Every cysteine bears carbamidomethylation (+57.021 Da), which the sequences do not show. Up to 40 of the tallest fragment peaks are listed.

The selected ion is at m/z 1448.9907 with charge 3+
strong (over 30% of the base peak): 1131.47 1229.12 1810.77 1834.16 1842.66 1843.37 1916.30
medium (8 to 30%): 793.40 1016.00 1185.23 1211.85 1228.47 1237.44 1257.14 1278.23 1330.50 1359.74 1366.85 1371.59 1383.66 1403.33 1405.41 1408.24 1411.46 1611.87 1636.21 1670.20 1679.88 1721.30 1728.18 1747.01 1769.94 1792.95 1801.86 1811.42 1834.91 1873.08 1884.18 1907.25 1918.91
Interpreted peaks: y7 = 793.40, y18++ = 1016.00, y20++ = 1131.47, b22++ or y22++ = 1237.44, y23++ = 1330.50, y12 = 1383.66, b25-H2O++ = 1408.24, y14 = 1611.87, y28++ = 1636.21, y29-H2O++ = 1670.20, y32++ = 1842.66, b16 or y16 = 1873.08, y33++ = 1916.30
Ranked matches:
#1 DTANLFPQTSLTLHM(+15.99)WPDTEGTFNVECLTTDHYTGGMK: 90%
PTMs: oxidation on M15
Formula: C189H282N48O64S3
Precursor error: +1.2 ppm
Intensity explained: 39%
Bonds covered: 9 of 37
Source protein: Ceruloplasmin (CP, P00450)
Protein positions: 673-710

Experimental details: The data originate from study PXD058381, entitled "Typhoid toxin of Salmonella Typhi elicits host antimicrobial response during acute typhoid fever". Source organism: Homo sapiens. Experimental condition: material: blood plasma, immunodepleted of 14 abundant proteins. The protease used was trypsin. The spectra come from LTQ Orbitrap Elite, and fragmentation was by CID. The fragment scans are low resolution (about ±0.5 m/z).